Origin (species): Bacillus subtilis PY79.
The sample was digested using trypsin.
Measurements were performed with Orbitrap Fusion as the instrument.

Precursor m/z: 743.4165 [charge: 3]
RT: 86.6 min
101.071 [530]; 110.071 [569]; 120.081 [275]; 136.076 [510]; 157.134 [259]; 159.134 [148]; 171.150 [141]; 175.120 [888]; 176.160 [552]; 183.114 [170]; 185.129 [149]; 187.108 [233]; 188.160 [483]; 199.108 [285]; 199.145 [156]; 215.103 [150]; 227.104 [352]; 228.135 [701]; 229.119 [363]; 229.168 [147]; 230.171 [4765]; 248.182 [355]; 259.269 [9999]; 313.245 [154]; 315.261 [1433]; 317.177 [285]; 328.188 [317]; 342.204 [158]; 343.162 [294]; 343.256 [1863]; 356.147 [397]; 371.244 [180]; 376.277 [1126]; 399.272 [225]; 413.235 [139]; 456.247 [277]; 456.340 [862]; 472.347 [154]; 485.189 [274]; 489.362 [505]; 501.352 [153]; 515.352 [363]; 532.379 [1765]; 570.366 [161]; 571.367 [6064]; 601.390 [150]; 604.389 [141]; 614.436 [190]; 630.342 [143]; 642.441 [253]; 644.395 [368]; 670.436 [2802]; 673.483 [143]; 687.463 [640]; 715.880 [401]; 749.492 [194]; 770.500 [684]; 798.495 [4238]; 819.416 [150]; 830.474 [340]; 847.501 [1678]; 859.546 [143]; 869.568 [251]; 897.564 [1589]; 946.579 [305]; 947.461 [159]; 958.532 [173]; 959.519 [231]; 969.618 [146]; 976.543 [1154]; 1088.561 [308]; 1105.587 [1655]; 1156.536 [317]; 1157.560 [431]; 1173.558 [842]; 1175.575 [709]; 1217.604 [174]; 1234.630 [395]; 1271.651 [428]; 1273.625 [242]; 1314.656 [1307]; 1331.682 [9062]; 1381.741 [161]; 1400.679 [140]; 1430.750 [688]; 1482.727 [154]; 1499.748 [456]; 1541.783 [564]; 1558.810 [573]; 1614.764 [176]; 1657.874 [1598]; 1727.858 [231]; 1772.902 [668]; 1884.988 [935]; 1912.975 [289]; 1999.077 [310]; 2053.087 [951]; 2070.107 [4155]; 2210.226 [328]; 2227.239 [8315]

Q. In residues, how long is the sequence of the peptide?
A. A total of 14 residues.

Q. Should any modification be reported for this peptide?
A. Affirmative: a TMT 6/10/11-plex tag on the N-terminus and a TMT 6/10/11-plex tag on K13.

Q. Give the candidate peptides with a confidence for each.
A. (tmt)-ILDVQVPEEEWEK(tmt)R
P(correct): 99%
Other possibilities: none close

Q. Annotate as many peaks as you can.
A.
immonium Q: 101.071
y1: 175.120
int DV-CO: 187.108
int PE-CO: 199.108
int DV: 215.103
int PE: 227.104
int VQ: 228.135
int LD: 229.119
tag ion: 230.171
a1: 315.261
int LDV: 328.188
int DVQ: 343.162
b1: 343.256
int PEE: 356.147
int LDVQ: 456.247
b2: 456.340
int PEEE: 485.189
y2-NH3: 515.352
y2: 532.379
b3: 571.367
a4: 642.441
y3-NH3: 644.395
b4: 670.436
y9^2+: 715.880
a5: 770.500
b5: 798.495
y4-NH3: 830.474
y4: 847.501
a6: 869.568
b6: 897.564
y5-H2O: 958.532
y5-NH3: 959.519
y5: 976.543
y6-NH3: 1088.561
y6: 1105.587
y7-NH3: 1217.604
y7: 1234.630
y8-NH3: 1314.656
y8: 1331.682
b10: 1381.741
y9: 1430.750
y10-NH3: 1541.783
y10: 1558.810
y11: 1657.874
y12: 1772.902

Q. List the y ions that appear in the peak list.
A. y1, y2, y4, y5, y6, y7, y8, y9, y10, y11 and y12.

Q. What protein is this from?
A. Dihydroxy-acid dehydratase (ilvD, P51785), residues 511 to 524.